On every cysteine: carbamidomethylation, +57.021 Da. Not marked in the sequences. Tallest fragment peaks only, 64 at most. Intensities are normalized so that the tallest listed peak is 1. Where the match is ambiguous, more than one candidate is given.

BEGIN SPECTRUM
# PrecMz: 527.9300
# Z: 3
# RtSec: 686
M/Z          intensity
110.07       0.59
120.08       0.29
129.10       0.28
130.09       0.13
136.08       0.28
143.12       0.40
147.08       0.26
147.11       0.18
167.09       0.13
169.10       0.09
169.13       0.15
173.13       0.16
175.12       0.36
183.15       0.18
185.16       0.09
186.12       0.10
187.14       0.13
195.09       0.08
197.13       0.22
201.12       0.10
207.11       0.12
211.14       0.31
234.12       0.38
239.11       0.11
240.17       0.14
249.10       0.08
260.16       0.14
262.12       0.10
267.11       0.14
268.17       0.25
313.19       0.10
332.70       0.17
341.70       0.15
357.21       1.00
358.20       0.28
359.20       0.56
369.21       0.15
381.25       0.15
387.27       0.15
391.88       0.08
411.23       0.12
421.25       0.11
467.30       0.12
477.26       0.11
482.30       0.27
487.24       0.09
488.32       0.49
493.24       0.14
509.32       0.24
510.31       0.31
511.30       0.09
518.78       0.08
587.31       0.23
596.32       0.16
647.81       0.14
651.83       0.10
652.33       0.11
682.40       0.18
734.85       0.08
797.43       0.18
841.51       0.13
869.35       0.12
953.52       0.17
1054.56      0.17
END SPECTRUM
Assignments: 110.07 (imm(H)), 120.08 (imm(F)), 175.12 (y1), 234.12 (a2), 262.12 (b2), 313.19 (y5++), 332.70 (y6-H2O++), 341.70 (y6++), 387.27 (y3), 477.26 (y9++), 488.32 (y4), 518.78 (y10-H2O++), 587.31 (y11-H2O++), 596.32 (y11++), 651.83 (y12-H2O++), 652.33 (y12-NH3++), 682.40 (y6), 797.43 (y7), 953.52 (y9), 1054.56 (y10)
Best candidate: NFEHTGVDGHTVLR - 99%
Modified residues: none | Theoretical neutral mass: 1580.7696 Da | Mass error: -0.9 ppm | Explained intensity: 34% | Bond coverage: 10 of 13 | Precursor neutral mass: 1580.768 Da | Order not fixed by the main ion series: N1-F2, G6-V7, V12-L13

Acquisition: The specimen is from Saccharomyces cerevisiae. Enzyme: trypsin. Instrument: Q Exactive HF; fragmentation: HCD.